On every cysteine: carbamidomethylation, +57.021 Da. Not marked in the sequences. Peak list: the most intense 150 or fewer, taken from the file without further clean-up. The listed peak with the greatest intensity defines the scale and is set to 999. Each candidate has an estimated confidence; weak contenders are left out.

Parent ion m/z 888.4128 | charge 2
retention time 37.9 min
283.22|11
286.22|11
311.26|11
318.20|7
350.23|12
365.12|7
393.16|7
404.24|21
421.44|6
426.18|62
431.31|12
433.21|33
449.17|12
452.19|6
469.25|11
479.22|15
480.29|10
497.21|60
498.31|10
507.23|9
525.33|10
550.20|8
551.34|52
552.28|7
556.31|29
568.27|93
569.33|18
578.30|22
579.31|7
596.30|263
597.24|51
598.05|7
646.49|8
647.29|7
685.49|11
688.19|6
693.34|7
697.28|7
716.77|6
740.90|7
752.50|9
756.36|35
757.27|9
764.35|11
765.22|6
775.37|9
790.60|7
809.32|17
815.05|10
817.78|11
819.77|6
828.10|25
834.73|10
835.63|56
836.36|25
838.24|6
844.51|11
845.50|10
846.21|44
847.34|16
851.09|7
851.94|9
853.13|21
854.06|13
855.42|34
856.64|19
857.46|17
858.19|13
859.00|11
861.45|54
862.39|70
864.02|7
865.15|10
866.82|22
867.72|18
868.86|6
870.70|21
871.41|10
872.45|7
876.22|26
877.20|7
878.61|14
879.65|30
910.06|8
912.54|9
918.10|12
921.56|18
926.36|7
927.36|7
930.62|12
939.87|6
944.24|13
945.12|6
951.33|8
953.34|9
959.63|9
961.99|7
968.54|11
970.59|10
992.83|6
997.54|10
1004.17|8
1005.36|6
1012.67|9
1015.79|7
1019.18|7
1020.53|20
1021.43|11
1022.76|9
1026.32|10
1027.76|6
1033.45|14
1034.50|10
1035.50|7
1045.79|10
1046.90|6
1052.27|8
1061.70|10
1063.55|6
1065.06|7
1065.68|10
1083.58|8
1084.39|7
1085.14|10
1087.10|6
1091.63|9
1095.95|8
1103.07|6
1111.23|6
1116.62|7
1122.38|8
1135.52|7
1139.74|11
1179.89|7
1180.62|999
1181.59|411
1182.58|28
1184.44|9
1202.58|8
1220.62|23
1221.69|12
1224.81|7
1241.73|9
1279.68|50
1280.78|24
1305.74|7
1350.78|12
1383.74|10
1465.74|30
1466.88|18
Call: FYDAVPDIVAEYMDK
Chance of being right: 0.99
Modified residues: none
Molecular formula: C82H118N16O26S
Theoretical neutral mass: 1774.8124 Da
Error: -0.8 ppm
Matched intensity: 59%
Bonds covered: 7 of 14
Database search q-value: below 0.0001
From protein: Pyruvate:ferredoxin oxidoreductase (nifJ, A0AAC9W427)
Residues: 235-249
Species: Eubacterium limosum
Observed mass: 1774.811 Da
Residues the ladder does not order: F1-Y2, P6-I8, A10-E11, Y12-K15
Annotated peaks:
m/z 1180.62: y10+
m/z 1181.59: y10+ M+1
m/z 596.30: b5+
m/z 568.27: a5+
m/z 426.18: b3+
m/z 497.21: b4+
m/z 597.24: b5+ M+1
m/z 1279.68: y11+
m/z 756.36: y6+
m/z 855.42: y7+
m/z 1465.74: y13+
m/z 879.65: parent-H2O++
m/z 556.31: y4+
m/z 1280.78: y11+ M+1
m/z 1220.62: b11+
m/z 578.30: b5-H2O+
m/z 1466.88: y13+ M+1
m/z 1221.69: b11+ M+1
m/z 498.31: b4+ M+1
m/z 757.27: y6+ M+1
m/z 579.31: b5-H2O+ M+1

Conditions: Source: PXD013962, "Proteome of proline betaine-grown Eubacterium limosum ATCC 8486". This sample is of Eubacterium limosum origin. Protein digestion was performed with trypsin. The measurements were made on Orbitrap Fusion. Fragments were measured at unit resolution, so match them within 0.5 m/z.